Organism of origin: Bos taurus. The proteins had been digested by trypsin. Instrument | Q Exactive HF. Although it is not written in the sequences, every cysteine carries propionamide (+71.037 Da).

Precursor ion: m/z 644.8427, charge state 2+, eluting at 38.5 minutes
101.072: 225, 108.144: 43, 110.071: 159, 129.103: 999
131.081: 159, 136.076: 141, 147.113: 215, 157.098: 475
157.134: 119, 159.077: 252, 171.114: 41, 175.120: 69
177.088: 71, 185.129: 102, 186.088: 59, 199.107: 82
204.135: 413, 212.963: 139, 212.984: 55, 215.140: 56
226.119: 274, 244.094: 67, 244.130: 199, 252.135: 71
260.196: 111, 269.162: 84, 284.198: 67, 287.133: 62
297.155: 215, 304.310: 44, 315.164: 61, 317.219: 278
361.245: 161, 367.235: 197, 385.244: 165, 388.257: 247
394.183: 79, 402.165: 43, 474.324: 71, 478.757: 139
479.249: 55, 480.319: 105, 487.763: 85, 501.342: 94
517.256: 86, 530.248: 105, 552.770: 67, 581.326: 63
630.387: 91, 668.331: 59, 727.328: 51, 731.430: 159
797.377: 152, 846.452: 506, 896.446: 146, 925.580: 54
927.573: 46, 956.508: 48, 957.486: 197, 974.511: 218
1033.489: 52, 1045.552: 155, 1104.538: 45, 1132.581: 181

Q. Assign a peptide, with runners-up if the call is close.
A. GVSAQDTELALGK
Estimated probability: 0.99
Next best: nothing close

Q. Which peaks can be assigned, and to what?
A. 129.103 a2 | 846.452 y8 | 157.098 b2 | 204.135 y2 | 317.219 y3 | 226.119 b3-H2O | 159.077 int. SA | 388.257 y4 | 101.072 immonium Q | 974.511 y9 | 297.155 b4-H2O | 147.113 y1 | 244.130 b3 | 957.486 y9-NH3 | 1132.581 y11 | 131.081 int. SA-CO | 731.430 y7 | 1045.552 y10 | 478.757 y9-H2O^2 | 157.134 int. LA-CO | 185.129 int. LA | 501.342 y5 | 630.387 y6 | 487.763 y9^2 | 244.094 int. QD | 287.133 int. SAQ | 315.164 b4 | 479.249 y9-NH3^2 | 956.508 y9-H2O | 402.165 int. SAQD | 171.114 int. LG

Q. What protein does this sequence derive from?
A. Threonine aldolase 1 (THA1, F1MVX8), residues 407 to 419.

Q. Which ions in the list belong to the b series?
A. b2, b3 and b4.